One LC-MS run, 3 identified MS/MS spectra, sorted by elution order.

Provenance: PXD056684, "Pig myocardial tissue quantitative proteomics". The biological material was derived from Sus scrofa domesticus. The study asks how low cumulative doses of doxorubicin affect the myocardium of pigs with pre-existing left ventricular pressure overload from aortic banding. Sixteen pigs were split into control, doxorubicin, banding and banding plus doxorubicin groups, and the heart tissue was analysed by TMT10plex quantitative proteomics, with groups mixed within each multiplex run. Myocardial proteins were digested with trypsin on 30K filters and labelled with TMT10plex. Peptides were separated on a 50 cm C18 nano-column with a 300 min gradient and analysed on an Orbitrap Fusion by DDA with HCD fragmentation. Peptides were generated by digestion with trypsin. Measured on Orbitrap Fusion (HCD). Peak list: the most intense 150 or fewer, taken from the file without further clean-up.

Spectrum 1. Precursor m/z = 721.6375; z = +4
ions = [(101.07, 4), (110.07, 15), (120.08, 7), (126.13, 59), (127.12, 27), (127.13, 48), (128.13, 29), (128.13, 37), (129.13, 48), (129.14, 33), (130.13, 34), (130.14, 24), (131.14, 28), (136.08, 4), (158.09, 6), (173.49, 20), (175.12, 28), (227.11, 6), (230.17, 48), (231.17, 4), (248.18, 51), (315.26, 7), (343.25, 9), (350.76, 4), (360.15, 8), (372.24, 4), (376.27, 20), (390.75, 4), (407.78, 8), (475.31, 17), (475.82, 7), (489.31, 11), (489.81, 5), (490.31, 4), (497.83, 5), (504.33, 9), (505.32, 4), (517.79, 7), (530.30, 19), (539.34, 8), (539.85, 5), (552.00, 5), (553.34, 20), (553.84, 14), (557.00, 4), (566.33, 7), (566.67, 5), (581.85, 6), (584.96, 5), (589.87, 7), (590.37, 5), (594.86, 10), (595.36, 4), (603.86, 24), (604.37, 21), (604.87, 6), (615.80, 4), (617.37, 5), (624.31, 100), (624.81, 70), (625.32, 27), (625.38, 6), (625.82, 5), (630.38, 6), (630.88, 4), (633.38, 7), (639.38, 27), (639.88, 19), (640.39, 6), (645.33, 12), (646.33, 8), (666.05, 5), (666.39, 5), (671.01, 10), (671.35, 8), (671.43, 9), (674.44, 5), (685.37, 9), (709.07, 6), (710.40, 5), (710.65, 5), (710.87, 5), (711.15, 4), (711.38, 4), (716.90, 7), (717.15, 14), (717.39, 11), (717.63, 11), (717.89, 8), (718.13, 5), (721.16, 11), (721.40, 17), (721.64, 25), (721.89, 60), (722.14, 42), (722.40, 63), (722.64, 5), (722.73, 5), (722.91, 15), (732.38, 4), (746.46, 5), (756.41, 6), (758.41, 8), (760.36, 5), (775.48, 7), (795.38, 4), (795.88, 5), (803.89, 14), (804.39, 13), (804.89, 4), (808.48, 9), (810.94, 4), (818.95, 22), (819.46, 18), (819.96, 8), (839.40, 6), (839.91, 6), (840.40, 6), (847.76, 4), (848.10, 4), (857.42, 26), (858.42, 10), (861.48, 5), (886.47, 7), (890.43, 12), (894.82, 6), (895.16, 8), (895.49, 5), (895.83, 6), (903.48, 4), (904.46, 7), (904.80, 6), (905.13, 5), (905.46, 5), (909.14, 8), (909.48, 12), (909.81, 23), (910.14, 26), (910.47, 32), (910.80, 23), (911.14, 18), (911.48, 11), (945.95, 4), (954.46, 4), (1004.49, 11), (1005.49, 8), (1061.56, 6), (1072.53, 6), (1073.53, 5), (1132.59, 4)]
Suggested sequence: (+229.16)-IK(+229.16)NYQTAPFDSRFPNQNQTR
ID confidence: secure
Mods: a TMT 6/10/11-plex tag on the N-terminus and a TMT 6/10/11-plex tag on K2
Formula: C122[13C]8H201N35[15N]2O37
Precursor mass error: +0.5 ppm
Assignments:
Q immonium 101.07
F immonium 120.08
reporter ion 126.13
reporter ion 127.12
reporter ion 127.13
reporter ion 128.13
reporter ion 128.13
reporter ion 129.13
reporter ion 129.14
reporter ion 130.13
reporter ion 130.14
reporter ion 131.14
Y immonium 136.08
y1-NH3 158.09
y1 175.12
tag ion 230.17
tag ion 13C 231.17
a1 315.26
b1 343.25
b2 2+ 350.76
PFD internal 360.15
b3 2+ 407.78
b4 2+ 489.31
b4 2+ 13C 489.81
b4 2+ 13C2 490.31
b5 2+ 553.34
b5 2+ 13C 553.84
b6-H2O 2+ 594.86
b6-H2O 2+ 13C 595.36
b6 2+ 603.86
b6 2+ 13C 604.37
b6 2+ 13C2 604.87
y10-NH3 2+ 615.80
y10 2+ 624.31
y10 2+ 13C 624.81
y10 2+ 13C2 625.32
y10 2+ 13C3 625.82
b7-H2O 2+ 630.38
b7-H2O 2+ 13C 630.88
b7 2+ 639.38
b7 2+ 13C 639.88
b7 2+ 13C2 640.39
precursor 4+ 721.64
precursor 4+ 13C 721.89
precursor 4+ 13C2 722.14
y6 760.36
y13-NH3 2+ 795.38
y13-NH3 2+ 13C 795.88
y13 2+ 803.89
y13 2+ 13C 804.39
y13 2+ 13C2 804.89
b10 2+ 818.95
b10 2+ 13C 819.46
b10 2+ 13C2 819.96
y14 2+ 839.40
y14 2+ 13C 839.91
y19 3+ 847.76
y19 3+ 13C 848.10
y7 857.42
y7 13C 858.42
y8 1004.49
y8 13C 1005.49

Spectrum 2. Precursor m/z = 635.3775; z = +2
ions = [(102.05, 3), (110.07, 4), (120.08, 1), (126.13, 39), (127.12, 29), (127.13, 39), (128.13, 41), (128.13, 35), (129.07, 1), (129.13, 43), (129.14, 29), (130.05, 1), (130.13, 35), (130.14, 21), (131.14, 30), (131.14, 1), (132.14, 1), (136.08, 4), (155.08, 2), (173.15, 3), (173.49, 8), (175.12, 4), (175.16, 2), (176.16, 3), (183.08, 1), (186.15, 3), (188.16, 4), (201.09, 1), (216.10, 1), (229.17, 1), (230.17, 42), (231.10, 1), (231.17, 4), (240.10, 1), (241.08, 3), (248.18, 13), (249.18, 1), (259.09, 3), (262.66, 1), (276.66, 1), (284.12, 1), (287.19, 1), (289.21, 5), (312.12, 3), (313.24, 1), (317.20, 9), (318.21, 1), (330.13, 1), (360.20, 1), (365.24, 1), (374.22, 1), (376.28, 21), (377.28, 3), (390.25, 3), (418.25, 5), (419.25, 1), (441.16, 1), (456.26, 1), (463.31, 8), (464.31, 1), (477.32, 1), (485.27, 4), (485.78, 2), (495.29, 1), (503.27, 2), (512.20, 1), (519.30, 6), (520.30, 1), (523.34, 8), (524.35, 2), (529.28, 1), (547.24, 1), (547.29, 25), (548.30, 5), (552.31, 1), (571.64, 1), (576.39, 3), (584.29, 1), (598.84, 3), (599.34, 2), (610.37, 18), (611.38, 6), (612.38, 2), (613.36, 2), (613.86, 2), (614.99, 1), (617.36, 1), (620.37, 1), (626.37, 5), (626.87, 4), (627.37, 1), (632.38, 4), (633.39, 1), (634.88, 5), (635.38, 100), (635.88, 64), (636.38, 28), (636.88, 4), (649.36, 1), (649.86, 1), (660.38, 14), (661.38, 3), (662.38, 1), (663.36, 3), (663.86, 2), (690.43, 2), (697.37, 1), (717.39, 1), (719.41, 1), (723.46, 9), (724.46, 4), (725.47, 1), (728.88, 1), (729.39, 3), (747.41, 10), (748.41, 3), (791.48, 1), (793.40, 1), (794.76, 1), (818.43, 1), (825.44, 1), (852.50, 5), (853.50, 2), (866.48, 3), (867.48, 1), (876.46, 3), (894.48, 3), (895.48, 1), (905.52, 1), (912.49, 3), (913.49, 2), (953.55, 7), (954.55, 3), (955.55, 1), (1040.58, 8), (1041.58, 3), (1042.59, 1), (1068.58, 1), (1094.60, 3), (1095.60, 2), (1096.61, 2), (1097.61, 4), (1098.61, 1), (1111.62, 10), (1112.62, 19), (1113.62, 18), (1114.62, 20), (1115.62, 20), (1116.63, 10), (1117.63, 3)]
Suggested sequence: (+229.16)-STEISFK(+229.16)
ID confidence: secure
Mods: a TMT 6/10/11-plex tag on the N-terminus and a TMT 6/10/11-plex tag on K7
Formula: C52[13C]8H98N10[15N]2O17
Precursor mass error: +1.8 ppm
Assignments:
E immonium 102.05
F immonium 120.08
reporter ion 126.13
reporter ion 127.12
reporter ion 127.13
reporter ion 128.13
reporter ion 128.13
reporter ion 129.13
reporter ion 129.14
reporter ion 130.13
reporter ion 130.14
reporter ion 131.14
reporter ion 131.14
reporter ion 13C 132.14
tag ion 230.17
tag ion 13C 231.17
a1 289.21
b1 317.20
b1 13C 318.21
y1 376.28
y1 13C 377.28
a2 390.25
b2 418.25
b2 13C 419.25
a3 519.30
a3 13C 520.30
y2 523.34
y2 13C 524.35
b3-H2O 529.28
b3 547.29
b3 13C 548.30
y3 610.37
y3 13C 611.38
y3 13C2 612.38
precursor-H2O 2+ 626.37
precursor-H2O 2+ 13C 626.87
precursor-H2O 2+ 13C2 627.37
a4 632.38
a4 13C 633.39
precursor 2+ 635.38
precursor 2+ 13C 635.88
precursor 2+ 13C2 636.38
precursor 2+ 13C3 636.88
b4 660.38
b4 13C 661.38
b4 13C2 662.38
a5 719.41
y4 723.46
y4 13C 724.46
y4 13C2 725.47
b5-H2O 729.39
b5 747.41
b5 13C 748.41
y5 852.50
y5 13C 853.50
a6 866.48
a6 13C 867.48
b6-H2O 876.46
b6 894.48
b6 13C 895.48
y6 953.55
y6 13C 954.55
y6 13C2 955.55

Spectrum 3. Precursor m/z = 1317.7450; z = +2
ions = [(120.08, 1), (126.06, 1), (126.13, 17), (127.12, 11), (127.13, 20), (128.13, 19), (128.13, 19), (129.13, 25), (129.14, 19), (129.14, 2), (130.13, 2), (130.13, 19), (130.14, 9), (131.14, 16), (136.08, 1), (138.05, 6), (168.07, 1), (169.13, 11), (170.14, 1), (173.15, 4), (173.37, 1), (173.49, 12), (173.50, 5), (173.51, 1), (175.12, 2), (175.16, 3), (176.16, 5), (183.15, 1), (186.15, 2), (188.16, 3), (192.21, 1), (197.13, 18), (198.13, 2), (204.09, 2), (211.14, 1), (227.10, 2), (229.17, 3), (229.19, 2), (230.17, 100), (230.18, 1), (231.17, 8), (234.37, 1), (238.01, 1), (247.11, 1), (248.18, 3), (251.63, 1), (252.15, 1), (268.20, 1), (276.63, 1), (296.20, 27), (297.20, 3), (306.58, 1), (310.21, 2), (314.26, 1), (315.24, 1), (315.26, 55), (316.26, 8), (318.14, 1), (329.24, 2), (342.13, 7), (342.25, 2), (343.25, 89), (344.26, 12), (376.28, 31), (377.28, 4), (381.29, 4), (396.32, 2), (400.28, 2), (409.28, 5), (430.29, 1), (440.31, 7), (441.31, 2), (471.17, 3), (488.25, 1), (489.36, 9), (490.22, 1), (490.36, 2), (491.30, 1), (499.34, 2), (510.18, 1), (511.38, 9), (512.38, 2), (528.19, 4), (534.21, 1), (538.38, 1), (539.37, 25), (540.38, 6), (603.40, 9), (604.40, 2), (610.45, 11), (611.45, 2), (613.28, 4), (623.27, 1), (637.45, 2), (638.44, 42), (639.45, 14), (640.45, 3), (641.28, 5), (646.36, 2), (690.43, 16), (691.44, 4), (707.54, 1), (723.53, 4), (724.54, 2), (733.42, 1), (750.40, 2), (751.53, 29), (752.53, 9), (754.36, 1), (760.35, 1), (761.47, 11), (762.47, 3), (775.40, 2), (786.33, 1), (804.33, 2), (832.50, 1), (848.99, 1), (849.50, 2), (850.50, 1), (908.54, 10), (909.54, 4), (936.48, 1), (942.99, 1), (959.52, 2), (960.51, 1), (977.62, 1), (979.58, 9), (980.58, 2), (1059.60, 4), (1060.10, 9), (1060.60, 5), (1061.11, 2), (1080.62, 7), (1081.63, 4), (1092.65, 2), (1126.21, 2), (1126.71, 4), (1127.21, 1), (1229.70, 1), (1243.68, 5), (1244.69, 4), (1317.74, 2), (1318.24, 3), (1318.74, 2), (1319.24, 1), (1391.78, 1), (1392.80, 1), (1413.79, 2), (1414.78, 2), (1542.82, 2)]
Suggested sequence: (+229.16)-IPVVLPEDEGIYTAFASNIK(+229.16)
ID confidence: secure
Mods: a TMT 6/10/11-plex tag on the N-terminus and a TMT 6/10/11-plex tag on K20
Formula: C117[13C]8H198N24[15N]2O35
Precursor mass error: +1.2 ppm
Assignments:
F immonium 120.08
reporter ion 126.13
reporter ion 127.12
reporter ion 127.13
reporter ion 128.13
reporter ion 128.13
reporter ion 129.13
reporter ion 129.14
reporter ion 129.14
reporter ion 130.13
reporter ion 130.13
reporter ion 130.14
reporter ion 131.14
Y immonium 136.08
PV-CO internal 169.13
PV-CO internal 13C 170.14
LP-CO internal 183.15
PV internal 197.13
PV internal 13C 198.13
LP internal 211.14
PE internal 227.10
tag ion 230.17
tag ion 13C 231.17
PVV internal 296.20
PVV internal 13C 297.20
VLP internal 310.21
a1 315.26
a1 13C 316.26
PED internal 342.13
b1 343.25
b1 13C 344.26
y1 376.28
y1 13C 377.28
PVVL internal 409.28
b2 440.31
b2 13C 441.31
PEDE internal 471.17
y2 489.36
y2 13C 490.36
a3 511.38
a3 13C 512.38
PEDEG internal 528.19
b3 539.37
b3 13C 540.38
y3 603.40
y3 13C 604.40
a4 610.45
a4 13C 611.45
b4 638.44
b4 13C 639.45
b4 13C2 640.45
PEDEGI internal 641.28
y4 690.43
y4 13C 691.44
a5 723.53
a5 13C 724.54
b5 751.53
b5 13C 752.53
y5 761.47
y5 13C 762.47
y6 908.54
y6 13C 909.54
b7 977.62
y7 979.58
y7 13C 980.58
y8 1080.62
y8 13C 1081.63
b8 1092.65
y9 1243.68
y9 13C 1244.69
precursor 2+ 1317.74
precursor 2+ 13C 1318.24
precursor 2+ 13C2 1318.74
precursor 2+ 13C3 1319.24
b11 1391.78
y11 1413.79
y11 13C 1414.78
y12 1542.82